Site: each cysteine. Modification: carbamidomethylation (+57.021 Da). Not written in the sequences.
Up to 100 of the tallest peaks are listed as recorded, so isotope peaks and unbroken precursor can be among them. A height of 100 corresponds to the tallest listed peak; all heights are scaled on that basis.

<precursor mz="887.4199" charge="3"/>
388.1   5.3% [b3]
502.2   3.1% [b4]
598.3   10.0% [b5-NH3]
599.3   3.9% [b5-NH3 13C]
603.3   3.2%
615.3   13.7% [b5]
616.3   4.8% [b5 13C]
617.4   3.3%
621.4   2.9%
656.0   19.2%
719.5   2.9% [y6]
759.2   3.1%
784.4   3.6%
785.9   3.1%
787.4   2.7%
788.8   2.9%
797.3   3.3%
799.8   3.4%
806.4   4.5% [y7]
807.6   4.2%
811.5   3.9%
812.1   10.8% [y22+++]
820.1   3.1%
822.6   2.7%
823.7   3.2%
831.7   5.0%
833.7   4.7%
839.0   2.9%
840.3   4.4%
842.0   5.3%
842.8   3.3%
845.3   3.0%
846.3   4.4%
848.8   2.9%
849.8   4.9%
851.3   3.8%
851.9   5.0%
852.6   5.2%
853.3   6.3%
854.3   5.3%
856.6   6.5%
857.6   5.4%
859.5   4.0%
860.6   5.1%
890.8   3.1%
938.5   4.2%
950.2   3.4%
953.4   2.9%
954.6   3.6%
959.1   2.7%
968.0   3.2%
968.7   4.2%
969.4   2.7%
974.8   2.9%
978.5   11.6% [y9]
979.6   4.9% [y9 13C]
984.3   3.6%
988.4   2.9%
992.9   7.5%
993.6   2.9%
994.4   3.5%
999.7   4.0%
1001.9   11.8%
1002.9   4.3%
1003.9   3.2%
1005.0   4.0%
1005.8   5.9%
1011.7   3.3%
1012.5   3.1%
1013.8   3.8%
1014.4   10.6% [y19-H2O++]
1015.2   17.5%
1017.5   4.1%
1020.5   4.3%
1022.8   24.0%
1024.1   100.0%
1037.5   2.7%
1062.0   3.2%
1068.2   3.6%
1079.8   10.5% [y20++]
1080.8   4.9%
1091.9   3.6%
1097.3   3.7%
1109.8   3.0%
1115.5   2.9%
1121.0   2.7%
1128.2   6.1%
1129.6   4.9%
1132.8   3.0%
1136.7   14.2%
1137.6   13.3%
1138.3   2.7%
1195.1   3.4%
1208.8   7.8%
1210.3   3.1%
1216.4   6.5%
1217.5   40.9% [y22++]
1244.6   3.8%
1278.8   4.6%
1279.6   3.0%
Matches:
#1 NLCNIPCSALLSSDITASVNCAKK and an aluminium ion in place of three protons (+23.958 Da), position not fixed by the fragments: 40%
#2 something unlisted: 60%
Neutral mass: 2659.238 Da

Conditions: In terms of species, the sample is from Gallus gallus. Experimental condition: strain: Lohmann Tradition laying hens; material: egg vitelline membrane; time: 0 days (freshly laid); treatment: none (freshly laid). Protein cleavage by trypsin. The peptides were measured on LTQ Orbitrap Velos. Low-resolution MS/MS; allow 0.5 m/z on fragment masses.